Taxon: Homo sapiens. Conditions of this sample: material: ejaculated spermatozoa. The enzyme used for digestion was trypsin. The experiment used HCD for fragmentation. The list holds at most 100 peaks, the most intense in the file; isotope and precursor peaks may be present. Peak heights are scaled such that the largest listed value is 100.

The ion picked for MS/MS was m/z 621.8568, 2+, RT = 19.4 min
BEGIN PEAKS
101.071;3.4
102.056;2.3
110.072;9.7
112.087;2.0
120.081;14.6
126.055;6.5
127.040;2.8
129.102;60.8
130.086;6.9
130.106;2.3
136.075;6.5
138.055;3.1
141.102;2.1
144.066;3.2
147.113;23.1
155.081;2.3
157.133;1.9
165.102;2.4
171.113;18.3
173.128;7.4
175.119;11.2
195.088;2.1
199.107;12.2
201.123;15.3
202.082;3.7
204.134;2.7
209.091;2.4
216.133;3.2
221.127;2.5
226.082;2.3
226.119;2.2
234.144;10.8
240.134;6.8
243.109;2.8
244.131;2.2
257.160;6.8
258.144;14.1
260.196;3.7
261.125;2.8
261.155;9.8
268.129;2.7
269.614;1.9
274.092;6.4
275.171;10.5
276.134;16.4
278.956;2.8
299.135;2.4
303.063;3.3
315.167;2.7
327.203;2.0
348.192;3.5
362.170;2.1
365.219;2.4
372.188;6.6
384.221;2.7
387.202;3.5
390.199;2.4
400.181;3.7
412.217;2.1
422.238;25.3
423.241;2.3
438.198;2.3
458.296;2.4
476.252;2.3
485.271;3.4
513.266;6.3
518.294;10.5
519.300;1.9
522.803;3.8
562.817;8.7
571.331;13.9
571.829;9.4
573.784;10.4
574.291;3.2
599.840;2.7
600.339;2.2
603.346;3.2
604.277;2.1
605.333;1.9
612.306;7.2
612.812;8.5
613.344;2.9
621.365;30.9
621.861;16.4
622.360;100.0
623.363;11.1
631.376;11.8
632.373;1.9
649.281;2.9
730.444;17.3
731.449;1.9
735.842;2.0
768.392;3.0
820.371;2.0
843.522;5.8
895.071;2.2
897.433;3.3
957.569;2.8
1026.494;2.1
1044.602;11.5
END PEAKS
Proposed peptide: TPSNLVIKENK
ID confidence: secure
Molecular formula: C54H95N15O18
Precursor mass error: +0.9 ppm
Bonds covered: 10 of 10
Protein match: Uncharacterized protein C6orf163 (C6orf163, Q5TEZ5)
Taxon: Homo sapiens
Observed mass: 1241.699 Da
Annotation: 102.06 is Imm-E | 129.10 is y1-H2O | 130.09 is y1-NH3 | 130.11 is y1-H2O M+1 | 147.11 is y1 | 171.11 is a2 | 199.11 is b2 | 244.13 is y2-NH3 | 258.14 is a3 | 261.16 is y2 | 268.13 is b3-H2O | 299.14 is int. PSN | 315.17 is int. SNL | 327.20 is int. NLV | 372.19 is y3-H2O | 390.20 is y3 | 400.18 is b4 | 412.22 is int. PSNL | 485.27 is a5 | 513.27 is b5 | 518.29 is y4 | 519.30 is y4 M+1 | 522.80 is y9++ | 562.82 is y10-NH3++ | 571.33 is y10++ | 571.83 is y10++ M+1 | 613.34 is precursor-NH3++ | 631.38 is y5 | 730.44 is y6 | 731.45 is y6 M+1 | 843.52 is y7 | 957.57 is y8 | 1044.60 is y9